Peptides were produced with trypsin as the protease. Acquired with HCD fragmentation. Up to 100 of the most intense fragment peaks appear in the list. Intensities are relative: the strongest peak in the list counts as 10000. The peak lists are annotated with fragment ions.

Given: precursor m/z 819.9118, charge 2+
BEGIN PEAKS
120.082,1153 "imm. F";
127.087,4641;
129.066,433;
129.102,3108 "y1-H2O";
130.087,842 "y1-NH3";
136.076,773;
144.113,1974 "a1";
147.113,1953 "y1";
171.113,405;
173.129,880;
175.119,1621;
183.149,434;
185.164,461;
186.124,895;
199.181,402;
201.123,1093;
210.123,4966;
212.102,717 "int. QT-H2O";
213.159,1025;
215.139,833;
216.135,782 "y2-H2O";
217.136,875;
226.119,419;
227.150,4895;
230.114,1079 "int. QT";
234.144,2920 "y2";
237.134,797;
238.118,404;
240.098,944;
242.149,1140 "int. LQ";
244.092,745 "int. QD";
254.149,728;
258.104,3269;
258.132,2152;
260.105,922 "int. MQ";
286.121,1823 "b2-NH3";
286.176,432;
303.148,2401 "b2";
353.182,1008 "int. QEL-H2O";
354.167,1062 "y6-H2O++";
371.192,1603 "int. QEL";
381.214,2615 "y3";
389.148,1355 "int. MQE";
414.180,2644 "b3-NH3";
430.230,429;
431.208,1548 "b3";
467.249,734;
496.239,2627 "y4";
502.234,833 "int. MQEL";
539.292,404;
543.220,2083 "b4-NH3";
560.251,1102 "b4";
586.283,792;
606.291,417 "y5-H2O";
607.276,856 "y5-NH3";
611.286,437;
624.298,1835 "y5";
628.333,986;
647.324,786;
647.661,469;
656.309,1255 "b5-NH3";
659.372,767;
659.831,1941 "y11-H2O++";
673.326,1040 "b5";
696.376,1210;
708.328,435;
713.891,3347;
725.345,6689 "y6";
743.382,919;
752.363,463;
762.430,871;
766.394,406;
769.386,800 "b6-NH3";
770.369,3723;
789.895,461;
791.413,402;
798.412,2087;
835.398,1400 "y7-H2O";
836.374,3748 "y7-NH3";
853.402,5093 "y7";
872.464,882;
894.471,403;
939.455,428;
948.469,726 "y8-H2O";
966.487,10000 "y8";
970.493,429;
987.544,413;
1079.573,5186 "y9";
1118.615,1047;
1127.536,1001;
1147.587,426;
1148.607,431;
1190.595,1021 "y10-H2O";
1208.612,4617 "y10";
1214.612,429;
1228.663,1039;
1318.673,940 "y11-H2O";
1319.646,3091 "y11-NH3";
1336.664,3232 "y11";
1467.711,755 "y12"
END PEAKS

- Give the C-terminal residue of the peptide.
  Lysine, K.

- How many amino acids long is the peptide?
  The peptide is 13 residues long.

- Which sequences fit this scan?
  {"(+43.01)-KMQELLQTQDFSK": "95%"}

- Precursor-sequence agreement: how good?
  Computed m/z 819.9114, giving +0.5 ppm error.

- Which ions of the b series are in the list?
  b2, b3, b4 and b5.